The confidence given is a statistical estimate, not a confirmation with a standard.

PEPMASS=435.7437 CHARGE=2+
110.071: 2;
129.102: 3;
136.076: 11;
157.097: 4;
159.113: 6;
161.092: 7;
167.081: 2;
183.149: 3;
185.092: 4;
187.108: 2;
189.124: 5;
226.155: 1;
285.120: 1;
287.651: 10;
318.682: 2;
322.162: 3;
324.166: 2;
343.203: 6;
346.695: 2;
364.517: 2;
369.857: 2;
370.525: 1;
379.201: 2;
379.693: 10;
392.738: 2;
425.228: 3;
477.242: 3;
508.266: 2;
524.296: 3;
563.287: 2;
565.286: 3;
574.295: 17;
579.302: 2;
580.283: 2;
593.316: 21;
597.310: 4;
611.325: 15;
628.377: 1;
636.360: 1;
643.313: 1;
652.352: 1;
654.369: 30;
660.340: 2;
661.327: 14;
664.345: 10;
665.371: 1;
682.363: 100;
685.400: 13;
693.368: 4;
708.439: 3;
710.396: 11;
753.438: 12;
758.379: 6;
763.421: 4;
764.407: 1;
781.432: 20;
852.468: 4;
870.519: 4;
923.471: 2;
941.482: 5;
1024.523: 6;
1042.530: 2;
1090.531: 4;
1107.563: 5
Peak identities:
GV-CO internal 129.10
GV internal 157.10
VS-CO internal 159.11
VS internal 187.11
y2 189.12
b4 425.23
b5 524.30
b6-H2O 593.32
b6 611.33
a7 654.37
b7-H2O 664.35
b7 682.36
a8 753.44
b8-H2O 763.42
b8-NH3 764.41
b8 781.43
Possible sequences:
* RPNGVSAVA (confidence 99%)
PTMs: none | Theoretical neutral mass: 869.4719 Da | Precursor error: +1.1 ppm | Share of listed intensity explained: 55% | Observed mass: 869.473 Da | Order taken from the database: R1-G4

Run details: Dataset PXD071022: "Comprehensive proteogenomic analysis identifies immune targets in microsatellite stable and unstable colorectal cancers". Derived from Homo sapiens. Recorded for this sample: material: primary tumor tissue (colon); clinical group: colorectal adenocarcinoma; extract: HLA class I peptides (W6/32 immunoprecipitation). Protease: none. The mass spectrometer used for acquisition was Orbitrap Ascend.